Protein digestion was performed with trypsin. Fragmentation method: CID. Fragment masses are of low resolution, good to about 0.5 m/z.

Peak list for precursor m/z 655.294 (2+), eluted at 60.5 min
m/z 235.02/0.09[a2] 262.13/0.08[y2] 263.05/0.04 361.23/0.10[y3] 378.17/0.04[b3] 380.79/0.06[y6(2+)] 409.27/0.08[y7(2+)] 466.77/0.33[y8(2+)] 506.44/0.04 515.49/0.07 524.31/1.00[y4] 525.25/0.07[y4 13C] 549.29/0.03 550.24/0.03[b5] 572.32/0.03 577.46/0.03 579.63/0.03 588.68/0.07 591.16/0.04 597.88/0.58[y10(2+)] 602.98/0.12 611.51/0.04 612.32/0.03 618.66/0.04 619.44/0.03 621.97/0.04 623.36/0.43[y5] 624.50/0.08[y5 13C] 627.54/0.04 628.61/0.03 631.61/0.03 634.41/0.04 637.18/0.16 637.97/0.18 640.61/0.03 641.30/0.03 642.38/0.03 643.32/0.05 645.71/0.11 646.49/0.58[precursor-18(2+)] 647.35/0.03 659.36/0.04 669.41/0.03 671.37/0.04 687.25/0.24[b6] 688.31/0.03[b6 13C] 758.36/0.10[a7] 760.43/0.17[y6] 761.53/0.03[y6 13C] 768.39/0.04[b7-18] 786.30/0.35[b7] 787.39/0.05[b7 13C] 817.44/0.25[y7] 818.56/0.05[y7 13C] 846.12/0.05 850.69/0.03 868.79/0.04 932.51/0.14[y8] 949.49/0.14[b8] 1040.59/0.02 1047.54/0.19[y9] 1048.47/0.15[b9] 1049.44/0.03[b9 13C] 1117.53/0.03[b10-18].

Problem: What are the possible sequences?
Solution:
  DFDDGHVYVSR 99%